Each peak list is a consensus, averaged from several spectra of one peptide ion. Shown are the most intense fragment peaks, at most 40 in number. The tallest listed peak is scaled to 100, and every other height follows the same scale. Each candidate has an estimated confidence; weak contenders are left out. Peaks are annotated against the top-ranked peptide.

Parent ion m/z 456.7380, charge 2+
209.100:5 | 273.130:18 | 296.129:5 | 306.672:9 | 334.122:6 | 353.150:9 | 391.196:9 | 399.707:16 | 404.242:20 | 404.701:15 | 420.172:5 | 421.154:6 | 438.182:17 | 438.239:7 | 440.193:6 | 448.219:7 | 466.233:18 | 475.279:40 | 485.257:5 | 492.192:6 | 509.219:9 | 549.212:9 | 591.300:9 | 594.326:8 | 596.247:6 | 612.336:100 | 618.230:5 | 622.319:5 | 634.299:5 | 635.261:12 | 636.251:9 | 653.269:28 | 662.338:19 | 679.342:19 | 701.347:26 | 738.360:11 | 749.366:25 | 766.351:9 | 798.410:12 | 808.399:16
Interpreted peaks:
209.100 int(HA)
273.130 a2
296.129 int(HAS)
306.672 y6^2
353.150 int(HASG)
391.196 y7-NH3^2
399.707 y7^2
404.242 y4
420.172 b3-H2O
421.154 b3-NH3
438.182 b3
448.219 precursor-NH3^2
475.279 y5
492.192 b4-NH3
509.219 b4
594.326 y6-H2O
596.247 b5
612.336 y6
635.261 b6-H2O
653.269 b6
738.360 a7
766.351 b7
798.410 y7
Likeliest peptide: NWHASGIK [0.99]
Modifications: none
Intensity explained: 64%
Taxon: Zea mays
Residues whose order the peaks leave open: none

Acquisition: organism=Zea mays. The fragmentation method was CID.